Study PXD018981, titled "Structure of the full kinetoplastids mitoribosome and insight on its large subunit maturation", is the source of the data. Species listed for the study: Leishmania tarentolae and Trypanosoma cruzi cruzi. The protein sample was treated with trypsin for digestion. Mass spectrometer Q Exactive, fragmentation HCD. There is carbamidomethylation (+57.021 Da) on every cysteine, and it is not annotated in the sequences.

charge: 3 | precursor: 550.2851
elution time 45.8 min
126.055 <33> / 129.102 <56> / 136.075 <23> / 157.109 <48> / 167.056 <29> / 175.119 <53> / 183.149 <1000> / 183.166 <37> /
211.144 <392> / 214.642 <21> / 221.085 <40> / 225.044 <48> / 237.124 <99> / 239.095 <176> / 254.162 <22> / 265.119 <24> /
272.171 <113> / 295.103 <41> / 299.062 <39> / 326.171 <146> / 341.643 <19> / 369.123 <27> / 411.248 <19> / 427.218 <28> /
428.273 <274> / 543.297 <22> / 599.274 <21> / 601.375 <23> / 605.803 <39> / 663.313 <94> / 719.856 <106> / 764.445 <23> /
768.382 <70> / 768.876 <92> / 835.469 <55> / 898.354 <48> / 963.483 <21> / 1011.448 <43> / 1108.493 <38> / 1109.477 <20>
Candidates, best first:
  IPLDTEQTAHDRPR	0.99
Modifications: none
Elemental formula: C69H113N23O24
Monoisotopic mass: 1647.8329 Da
Error: +0.4 ppm
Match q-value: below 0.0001
Interpreted peaks:
157.109 → y(1)-H2O
175.119 → y(1)
183.149 → a(2)
211.144 → b(2)
214.642 → y(3) 2+
254.162 → y(2)-H2O
272.171 → y(2)
326.171 → internal PLD
411.248 → y(3)-NH3
427.218 → internal PLDT
428.273 → y(3)
543.297 → y(4)
605.803 → y(10) 2+
663.313 → y(11) 2+
719.856 → y(12) 2+
768.382 → y(13) 2+
963.483 → y(8)-NH3